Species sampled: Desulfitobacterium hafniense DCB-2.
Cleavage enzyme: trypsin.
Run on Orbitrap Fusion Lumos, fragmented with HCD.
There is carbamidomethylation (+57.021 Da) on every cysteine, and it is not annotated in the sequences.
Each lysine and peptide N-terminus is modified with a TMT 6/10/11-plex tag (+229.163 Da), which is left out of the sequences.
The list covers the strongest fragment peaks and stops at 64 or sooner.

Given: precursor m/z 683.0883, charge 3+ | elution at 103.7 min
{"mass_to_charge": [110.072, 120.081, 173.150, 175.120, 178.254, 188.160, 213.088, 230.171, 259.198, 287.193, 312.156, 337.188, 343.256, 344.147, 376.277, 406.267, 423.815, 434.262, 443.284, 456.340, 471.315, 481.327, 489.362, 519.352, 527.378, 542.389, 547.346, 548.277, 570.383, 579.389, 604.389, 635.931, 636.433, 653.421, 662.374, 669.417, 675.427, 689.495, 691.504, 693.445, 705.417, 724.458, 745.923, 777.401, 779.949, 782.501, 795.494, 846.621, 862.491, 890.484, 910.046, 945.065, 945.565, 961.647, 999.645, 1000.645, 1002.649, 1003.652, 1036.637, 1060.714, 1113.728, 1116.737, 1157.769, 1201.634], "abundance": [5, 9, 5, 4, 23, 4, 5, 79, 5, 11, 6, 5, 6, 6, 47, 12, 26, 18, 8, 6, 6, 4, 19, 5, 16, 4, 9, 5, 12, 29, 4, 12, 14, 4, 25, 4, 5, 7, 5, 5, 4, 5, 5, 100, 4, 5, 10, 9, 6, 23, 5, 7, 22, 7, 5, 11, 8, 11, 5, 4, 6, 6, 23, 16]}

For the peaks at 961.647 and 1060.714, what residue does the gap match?
The match is valine (V): gap 99.067, residue mass 99.068.

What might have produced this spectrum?
GFLDDIPVDKIK (prob. 0.99)

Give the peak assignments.
mz,ion
376.277,y(1)
489.362,y(2)
846.621,y(3)
423.815,y(3)(2+)
961.647,y(4)
481.327,y(4)(2+)
1060.714,y(5)
1157.769,y(6)
579.389,y(6)(2+)
635.931,y(7)(2+)
693.445,y(8)(2+)
287.193,b(1)
434.262,b(2)
547.346,b(3)
662.374,b(4)
777.401,b(5)
890.484,b(6)
1201.634,b(9)
779.949,b(10)(2+)
570.383,y(6)-H2O(2+)
259.198,a(1)
406.267,a(2)
519.352,a(3)
862.491,a(6)
312.156,internal PVD
344.147,internal LDD
669.417,internal PVDK
782.501,internal PVDKI
120.081,imm(F)
230.171,intact tag
636.433,y(7)(2+)+i